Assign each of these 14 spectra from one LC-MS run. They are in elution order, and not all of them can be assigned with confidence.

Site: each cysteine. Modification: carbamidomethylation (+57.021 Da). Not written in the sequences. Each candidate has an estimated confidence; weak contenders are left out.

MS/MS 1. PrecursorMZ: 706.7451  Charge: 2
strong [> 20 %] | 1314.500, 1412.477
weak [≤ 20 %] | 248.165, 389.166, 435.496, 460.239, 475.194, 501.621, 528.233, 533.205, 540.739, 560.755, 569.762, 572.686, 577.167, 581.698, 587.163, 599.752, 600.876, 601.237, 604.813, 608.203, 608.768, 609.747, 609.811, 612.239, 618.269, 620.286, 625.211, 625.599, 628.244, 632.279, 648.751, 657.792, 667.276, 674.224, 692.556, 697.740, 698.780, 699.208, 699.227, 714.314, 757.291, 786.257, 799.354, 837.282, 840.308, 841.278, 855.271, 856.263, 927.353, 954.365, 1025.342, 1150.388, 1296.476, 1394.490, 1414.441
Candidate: YSHSGS(ph)SS(ph)PDTK
Confidence: 65%
Lower-ranked matches: YSHSGSS(ph)S(ph)PDTK [10%]; YSHS(ph)GSSS(ph)PDTK [5%]; YSHSGS(ph)S(ph)SPDTK [5%]
Same sequence; the site is what is uncertain.
Peak annotations, assuming the first:
mz,ion
248.165,y2
460.239,y4
475.194,b4
572.686,y10-H2O^2+
581.698,y10^2+
601.237,b6-H3PO4
625.211,y11^2+
697.740,parent-H2O^2+
699.208,b6
786.257,b7
840.308,y8-H3PO4
855.271,b8-H3PO4
927.353,y9-H3PO4
1025.342,y9
1412.477,parent

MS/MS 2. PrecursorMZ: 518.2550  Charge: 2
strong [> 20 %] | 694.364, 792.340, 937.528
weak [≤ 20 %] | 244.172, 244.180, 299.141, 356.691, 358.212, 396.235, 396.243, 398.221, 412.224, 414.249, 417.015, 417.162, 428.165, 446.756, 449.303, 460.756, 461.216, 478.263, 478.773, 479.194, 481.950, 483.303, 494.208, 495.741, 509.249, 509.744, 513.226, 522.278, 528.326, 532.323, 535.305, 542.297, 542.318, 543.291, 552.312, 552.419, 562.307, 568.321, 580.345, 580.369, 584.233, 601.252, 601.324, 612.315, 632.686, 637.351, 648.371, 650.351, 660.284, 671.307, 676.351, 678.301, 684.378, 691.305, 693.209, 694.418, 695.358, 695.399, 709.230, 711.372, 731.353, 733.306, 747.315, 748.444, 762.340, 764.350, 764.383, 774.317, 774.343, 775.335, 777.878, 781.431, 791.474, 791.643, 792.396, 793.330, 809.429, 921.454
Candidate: RAVS(ph)PSNPK
Confidence: 98%
Peak annotations:
mz,ion
244.172,y2
358.212,y3
396.235,b4-H3PO4
494.208,b4
509.249,parent-H2O^2+
509.744,parent-NH3^2+
542.297,y5
660.284,b6-H2O
678.301,b6
694.364,b7-H3PO4
764.350,a7
774.343,b7-H2O
781.431,y8-H3PO4
792.340,b7

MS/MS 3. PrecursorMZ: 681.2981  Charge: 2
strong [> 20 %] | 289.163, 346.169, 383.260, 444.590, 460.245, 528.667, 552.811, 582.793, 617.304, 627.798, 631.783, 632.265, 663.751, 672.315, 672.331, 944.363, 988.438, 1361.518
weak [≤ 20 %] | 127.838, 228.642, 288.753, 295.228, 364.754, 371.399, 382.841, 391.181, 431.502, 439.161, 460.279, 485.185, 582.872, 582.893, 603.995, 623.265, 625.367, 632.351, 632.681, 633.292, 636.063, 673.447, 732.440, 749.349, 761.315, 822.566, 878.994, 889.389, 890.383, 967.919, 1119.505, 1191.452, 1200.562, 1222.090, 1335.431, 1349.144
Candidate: NQMVQNENDNR
Confidence: 90%
Peak annotations:
mz,ion
289.163,y2
761.315,y6
889.389,y7
988.438,y8
1119.505,y9

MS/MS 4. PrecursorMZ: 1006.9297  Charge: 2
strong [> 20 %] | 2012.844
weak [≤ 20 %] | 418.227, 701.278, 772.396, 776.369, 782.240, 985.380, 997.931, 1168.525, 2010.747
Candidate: SDGAPASDSKPGS(ph)SEAAPSSK
Confidence: 30%
Lower-ranked matches: SDGAPASDS(ph)KPGSSEAAPSSK [20%]; SDGAPASDSKPGSS(ph)EAAPSSK [5%]
Same sequence; the site is what is uncertain.
Peak annotations, assuming the first:
mz,ion
418.227,y4
701.278,b8
776.369,y8
997.931,parent-H2O^2+
2012.844,parent

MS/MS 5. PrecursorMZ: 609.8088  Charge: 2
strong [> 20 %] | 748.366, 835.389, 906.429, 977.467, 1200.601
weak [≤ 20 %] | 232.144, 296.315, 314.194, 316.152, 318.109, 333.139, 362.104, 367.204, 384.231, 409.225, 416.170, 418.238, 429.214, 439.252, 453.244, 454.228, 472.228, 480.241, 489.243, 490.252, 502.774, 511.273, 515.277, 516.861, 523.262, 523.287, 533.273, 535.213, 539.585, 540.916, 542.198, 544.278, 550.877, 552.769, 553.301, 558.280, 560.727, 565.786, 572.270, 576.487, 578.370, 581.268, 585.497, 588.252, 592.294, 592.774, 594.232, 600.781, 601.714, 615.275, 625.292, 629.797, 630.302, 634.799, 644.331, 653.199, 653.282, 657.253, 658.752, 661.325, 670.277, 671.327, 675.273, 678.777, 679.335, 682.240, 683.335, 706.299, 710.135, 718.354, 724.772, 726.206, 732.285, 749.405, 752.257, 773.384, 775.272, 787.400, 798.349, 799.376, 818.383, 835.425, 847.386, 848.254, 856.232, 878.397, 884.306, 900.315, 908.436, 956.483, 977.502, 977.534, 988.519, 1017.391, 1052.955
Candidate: QIAASSQDSVGR
Confidence: 99%
Peak annotations:
mz,ion
232.144,y2
367.204,b4-NH3
384.231,b4
418.238,y4
453.244,b5-H2O
454.228,b5-NH3
489.243,y10^2+
533.273,y5
558.280,b6
661.325,y6
748.366,y7
835.389,y8
906.429,y9
977.467,y10

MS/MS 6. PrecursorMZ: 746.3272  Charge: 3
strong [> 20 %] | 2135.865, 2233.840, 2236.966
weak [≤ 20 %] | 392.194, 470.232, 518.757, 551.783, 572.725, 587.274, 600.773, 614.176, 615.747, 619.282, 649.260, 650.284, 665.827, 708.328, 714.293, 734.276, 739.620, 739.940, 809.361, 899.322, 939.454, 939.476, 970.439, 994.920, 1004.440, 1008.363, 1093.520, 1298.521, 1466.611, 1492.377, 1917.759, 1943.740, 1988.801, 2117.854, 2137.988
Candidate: TEEARPSPAPGPGT(ph)PTGT(ph)PTR
Confidence: 65%
Lower-ranked matches: TEEARPSPAPGPGT(ph)PTGTPT(ph)R [15%]; TEEARPSPAPGPGT(ph)PT(ph)GTPTR [5%]
Same sequence; the site is what is uncertain.
Peak annotations, assuming the first:
mz,ion
470.232,b9^2+
518.757,b10^2+
572.725,y10^2+
587.274,b5
600.773,y12-H3PO4^2+
665.827,b14-H3PO4^2+
809.361,y7
939.454,b9
1093.520,b11
1298.521,y12
1466.611,y14
2236.966,parent

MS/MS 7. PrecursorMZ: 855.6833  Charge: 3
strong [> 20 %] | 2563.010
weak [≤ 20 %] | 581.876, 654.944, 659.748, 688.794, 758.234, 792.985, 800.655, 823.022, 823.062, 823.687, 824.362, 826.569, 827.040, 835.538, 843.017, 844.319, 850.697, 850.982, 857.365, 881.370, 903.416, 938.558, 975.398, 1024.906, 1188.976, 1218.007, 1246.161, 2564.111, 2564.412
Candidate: MGPSGGEGMEPERRDSQDGSSY(ph)R
Confidence: 25%
Lower-ranked matches: MGPSGGEGMEPERRDSQDGS(ph)SYR [15%]; MGPSGGEGMEPERRDSQDGSS(ph)YR [10%]; MGPSGGEGMEPERRDS(ph)QDGSSYR [10%]
Same sequence; the site is what is uncertain.
Peak annotations, assuming the first:
mz,ion
792.985,y21^3+
823.022,parent-H3PO4^3+
881.370,y14^2+
975.398,y16^2+
1188.976,y21^2+

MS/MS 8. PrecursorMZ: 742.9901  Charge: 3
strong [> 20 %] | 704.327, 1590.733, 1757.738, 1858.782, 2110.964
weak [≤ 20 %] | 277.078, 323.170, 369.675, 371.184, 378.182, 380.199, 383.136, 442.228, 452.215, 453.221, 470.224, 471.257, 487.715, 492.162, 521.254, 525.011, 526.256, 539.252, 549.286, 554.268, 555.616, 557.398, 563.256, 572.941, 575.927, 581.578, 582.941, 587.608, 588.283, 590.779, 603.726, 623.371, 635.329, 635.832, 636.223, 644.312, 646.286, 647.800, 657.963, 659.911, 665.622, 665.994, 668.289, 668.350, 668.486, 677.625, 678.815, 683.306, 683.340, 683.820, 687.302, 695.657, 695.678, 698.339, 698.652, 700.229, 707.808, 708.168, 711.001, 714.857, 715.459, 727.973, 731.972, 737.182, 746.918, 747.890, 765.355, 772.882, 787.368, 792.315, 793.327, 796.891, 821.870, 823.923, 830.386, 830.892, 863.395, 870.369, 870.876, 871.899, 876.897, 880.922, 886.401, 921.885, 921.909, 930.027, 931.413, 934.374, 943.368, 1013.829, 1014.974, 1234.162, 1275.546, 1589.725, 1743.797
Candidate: (pyro)-QGSITS(ph)PQANEQSVT(ph)PQRR
Confidence: 65%
Lower-ranked matches: (pyro)-QGSITS(ph)PQANEQS(ph)VTPQRR [20%]
Same sequence; the site is what is uncertain.
Peak annotations, assuming the first:
mz,ion
442.228,a5
452.215,b5-H2O
453.221,y7-H2O^2+
470.224,b5
526.256,y8^2+
539.252,b6-H3PO4
590.779,y9^2+
647.800,y10^2+
657.963,y16^3+
787.368,y13-NH3^2+
830.386,y14-H3PO4^2+
870.369,y14-H2O^2+
870.876,y14-H2O^2+ iso1
1590.733,y13
1757.738,y14
1858.782,y15

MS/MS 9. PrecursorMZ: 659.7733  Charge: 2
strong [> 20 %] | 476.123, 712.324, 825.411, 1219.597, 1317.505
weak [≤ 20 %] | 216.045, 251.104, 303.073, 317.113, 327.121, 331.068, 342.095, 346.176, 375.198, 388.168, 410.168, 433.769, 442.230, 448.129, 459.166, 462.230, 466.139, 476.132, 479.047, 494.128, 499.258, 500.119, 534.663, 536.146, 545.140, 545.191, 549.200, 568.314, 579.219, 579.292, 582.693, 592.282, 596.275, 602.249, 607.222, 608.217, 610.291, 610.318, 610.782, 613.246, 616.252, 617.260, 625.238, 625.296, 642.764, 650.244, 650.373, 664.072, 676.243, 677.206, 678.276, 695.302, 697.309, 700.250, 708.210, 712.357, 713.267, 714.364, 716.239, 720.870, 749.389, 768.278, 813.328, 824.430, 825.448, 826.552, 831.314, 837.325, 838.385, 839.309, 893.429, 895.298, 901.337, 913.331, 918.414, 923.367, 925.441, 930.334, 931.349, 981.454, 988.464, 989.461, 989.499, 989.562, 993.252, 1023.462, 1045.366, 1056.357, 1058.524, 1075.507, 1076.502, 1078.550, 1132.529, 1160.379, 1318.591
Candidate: Y(ph)SYISYSNNK
Confidence: 98%
Peak annotations:
mz,ion
216.045,a1
303.073,a2
331.068,b2
375.198,y3
462.230,y4
466.139,a3
476.123,b3-H2O
494.128,b3
579.219,a4
607.222,b4
610.782,parent-H3PO4^2+
625.296,y5
676.243,b5-H2O
695.302,y6-NH3
712.324,y6
825.411,y7
839.309,b6-H2O
988.464,y8
1075.507,y9

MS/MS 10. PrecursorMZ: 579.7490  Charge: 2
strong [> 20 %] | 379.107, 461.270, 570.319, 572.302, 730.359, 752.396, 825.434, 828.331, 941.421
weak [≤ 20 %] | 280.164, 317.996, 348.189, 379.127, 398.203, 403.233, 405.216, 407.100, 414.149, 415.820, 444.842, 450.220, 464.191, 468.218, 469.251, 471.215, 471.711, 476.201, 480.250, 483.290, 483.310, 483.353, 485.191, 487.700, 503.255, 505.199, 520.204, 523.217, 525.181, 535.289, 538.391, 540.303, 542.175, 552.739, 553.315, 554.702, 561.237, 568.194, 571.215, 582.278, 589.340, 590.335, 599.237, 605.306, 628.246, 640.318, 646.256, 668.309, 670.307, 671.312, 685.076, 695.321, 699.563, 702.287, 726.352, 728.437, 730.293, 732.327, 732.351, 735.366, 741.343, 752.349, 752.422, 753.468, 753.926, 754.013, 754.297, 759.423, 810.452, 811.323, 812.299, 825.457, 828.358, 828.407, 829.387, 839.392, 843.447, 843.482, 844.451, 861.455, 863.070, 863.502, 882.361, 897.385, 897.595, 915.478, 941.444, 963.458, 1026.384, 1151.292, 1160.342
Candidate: YY(ph)YQLNSK
Confidence: 95%
Peak annotations:
mz,ion
348.189,y3
379.107,a2
405.216,internal YQL
407.100,b2
461.270,y4
542.175,a3
572.302,y5-NH3
589.340,y5
735.366,y6-NH3
752.396,y6

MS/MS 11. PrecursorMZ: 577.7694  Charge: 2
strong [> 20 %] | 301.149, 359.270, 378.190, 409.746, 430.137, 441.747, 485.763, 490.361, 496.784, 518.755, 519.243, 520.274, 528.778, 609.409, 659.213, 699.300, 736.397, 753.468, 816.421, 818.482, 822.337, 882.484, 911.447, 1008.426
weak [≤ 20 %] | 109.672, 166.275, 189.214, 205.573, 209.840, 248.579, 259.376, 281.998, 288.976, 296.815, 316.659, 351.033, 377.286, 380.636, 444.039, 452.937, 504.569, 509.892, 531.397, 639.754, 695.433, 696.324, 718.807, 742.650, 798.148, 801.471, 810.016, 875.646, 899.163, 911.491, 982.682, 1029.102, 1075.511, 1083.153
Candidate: S(ph)SM(ox)SGLHLVK
Confidence: 50%
Lower-ranked matches: SS(ph)M(ox)SGLHLVK [25%]; SSM(ox)S(ph)GLHLVK [5%]
Same sequence; the site is what is uncertain.
Peak annotations, assuming the first:
mz,ion
359.270,y3
441.747,y8-H2O^2+
485.763,y9-NH3^2+
528.778,parent-H3PO4^2+
609.409,y5
659.213,b6
753.468,y7
882.484,y8-H2O
1008.426,b9

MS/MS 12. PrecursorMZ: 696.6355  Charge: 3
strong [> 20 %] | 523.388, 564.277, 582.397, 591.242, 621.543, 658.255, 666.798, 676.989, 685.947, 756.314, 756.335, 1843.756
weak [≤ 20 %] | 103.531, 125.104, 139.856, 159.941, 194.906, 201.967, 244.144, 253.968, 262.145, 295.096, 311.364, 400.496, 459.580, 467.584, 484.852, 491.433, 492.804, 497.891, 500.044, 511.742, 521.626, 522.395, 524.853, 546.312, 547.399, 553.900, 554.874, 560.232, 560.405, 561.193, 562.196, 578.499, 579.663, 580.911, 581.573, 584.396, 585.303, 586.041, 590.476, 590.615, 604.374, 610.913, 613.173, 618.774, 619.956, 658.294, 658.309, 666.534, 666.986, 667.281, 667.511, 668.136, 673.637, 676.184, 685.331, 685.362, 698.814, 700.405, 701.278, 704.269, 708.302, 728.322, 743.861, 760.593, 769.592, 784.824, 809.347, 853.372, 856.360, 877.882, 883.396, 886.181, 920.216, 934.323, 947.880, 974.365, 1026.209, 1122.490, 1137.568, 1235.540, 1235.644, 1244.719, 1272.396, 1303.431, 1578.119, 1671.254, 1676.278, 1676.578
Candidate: HCFDPVPPAGNSS(ph)PTEAPK
Confidence: 50%
Lower-ranked matches: HCFDPVPPAGNSSPT(ph)EAPK [5%]
Same sequence; the site is what is uncertain.
Peak annotations, assuming the first:
mz,ion
658.294,y13-NH3^2+
666.798,y13^2+
728.322,a6
756.314,b6
756.335,y15-NH3^2+
809.347,y7
853.372,b7
1137.568,y12-H3PO4
1235.540,y12

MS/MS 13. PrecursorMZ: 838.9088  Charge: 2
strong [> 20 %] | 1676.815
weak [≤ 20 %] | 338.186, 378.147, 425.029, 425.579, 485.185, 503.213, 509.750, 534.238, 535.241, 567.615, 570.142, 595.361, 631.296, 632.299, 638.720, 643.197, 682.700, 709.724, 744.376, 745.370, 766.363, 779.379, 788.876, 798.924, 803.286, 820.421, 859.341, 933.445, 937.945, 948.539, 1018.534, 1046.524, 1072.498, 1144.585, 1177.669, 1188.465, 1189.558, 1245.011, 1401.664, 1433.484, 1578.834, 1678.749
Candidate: KES(ph)APQVLLPEEEK
Confidence: 90%
Peak annotations:
mz,ion
534.238,y4
631.296,y5
744.376,y6
933.445,b8
948.539,b9-H3PO4
1018.534,a9
1046.524,b9
1401.664,b12
1676.815,parent

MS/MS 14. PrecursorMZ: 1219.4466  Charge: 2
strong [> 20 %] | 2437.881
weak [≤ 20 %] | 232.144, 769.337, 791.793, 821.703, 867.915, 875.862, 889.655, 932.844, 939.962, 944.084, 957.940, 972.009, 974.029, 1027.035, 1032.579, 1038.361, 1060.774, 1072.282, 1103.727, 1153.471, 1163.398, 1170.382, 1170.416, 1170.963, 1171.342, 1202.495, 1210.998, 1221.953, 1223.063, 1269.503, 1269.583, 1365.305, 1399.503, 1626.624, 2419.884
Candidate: EDQEGSGGDYMPMNNWGS(ph)GNGR
Confidence: 60%
Peak annotations:
mz,ion
232.144,y2
1038.361,b10
1269.503,y11
2437.881,parent

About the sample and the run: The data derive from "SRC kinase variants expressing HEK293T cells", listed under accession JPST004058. The sample originates from Homo sapiens. Sample conditions: strain: HEK293T; material: cell lysate; extract: TiO2 phosphopeptide enrichment. Proteolysis: trypsin.